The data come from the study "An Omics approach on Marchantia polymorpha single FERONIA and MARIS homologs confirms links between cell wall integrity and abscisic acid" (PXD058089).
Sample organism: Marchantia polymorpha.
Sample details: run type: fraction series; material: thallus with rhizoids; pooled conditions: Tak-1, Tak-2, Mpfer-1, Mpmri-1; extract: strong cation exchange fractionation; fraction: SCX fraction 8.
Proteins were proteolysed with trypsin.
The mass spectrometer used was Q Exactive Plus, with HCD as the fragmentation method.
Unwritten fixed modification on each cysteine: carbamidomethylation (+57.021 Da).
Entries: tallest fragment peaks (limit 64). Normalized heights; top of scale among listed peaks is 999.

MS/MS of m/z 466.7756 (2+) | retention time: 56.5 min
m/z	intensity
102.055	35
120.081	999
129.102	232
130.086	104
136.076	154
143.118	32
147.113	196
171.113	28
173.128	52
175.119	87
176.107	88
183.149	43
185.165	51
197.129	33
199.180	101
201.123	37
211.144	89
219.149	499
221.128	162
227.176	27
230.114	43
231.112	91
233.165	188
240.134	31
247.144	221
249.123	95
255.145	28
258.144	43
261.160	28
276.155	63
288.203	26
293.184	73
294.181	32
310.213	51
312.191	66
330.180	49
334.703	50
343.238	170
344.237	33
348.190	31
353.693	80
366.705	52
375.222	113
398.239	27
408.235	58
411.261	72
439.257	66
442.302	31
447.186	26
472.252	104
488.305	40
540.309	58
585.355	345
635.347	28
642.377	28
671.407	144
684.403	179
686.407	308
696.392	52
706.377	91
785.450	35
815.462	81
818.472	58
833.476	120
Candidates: {"VFTPLVEK": "99%"}
Elemental formula: C45H73N9O12 | Error: -1.3 ppm | Share of listed intensity explained: 66% | Protein match: 4-hydroxy-3-methylbut-2-en-1-yl diphosphate synthase (ferredoxin), chloroplastic (AXG93_4874s1380, A0A176WGN2) | Taxon: Marchantia polymorpha
Annotation:
mz,ion
102.055,Imm-E
120.081,Imm-F
129.102,y1-H2O
130.086,y1-NH3
147.113,y1
183.149,internal PL-CO
211.144,internal PL
219.149,a2
221.128,internal FT-CO
231.112,internal FT-H2O
247.144,b2
249.123,internal FT
258.144,y2-H2O
276.155,y2
293.184,y5++
294.181,internal TPL-H2O
310.213,internal PLV
312.191,internal TPL
330.180,b3-H2O
334.703,y6-H2O++
348.190,b3
375.222,y3
408.235,y7-H2O++
411.261,internal TPLV
439.257,internal PLVE
488.305,y4
585.355,y5
686.407,y6
815.462,y7-H2O
833.476,y7